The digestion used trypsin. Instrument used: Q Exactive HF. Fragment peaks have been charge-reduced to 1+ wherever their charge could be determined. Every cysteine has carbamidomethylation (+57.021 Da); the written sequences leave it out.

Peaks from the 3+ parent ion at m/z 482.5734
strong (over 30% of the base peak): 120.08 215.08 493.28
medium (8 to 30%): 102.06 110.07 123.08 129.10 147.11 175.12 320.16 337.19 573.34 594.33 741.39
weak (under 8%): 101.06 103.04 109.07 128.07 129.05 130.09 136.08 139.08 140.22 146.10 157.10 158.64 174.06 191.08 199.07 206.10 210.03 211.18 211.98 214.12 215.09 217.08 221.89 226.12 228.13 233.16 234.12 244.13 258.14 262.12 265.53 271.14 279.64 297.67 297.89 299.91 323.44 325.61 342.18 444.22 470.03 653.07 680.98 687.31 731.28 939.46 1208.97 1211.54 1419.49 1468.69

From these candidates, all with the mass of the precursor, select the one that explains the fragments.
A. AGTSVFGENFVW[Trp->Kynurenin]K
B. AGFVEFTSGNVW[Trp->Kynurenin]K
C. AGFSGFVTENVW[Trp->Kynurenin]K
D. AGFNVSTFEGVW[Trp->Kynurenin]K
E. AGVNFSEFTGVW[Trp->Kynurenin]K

Candidate E.

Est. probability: 0.90
Assignments:
  147.11 y1
  337.19 y2
  493.28 y4
  594.33 y5
  297.67 y5^2
  741.39 y6
  228.13 b3
  342.18 b4
  129.10 y1-H2O
  130.09 y1-NH3
  320.16 y2-NH3
  939.46 y8-H2O
  687.31 b7-H2O
  157.10 int. GV
  199.07 int. SE-H2O
  214.12 int. VN
  217.08 int. SE
  234.12 int. NF-CO
  258.14 int. TGV
  262.12 int. NF
  271.14 int. GVN
  102.06 Imm-E
  120.08 Imm-F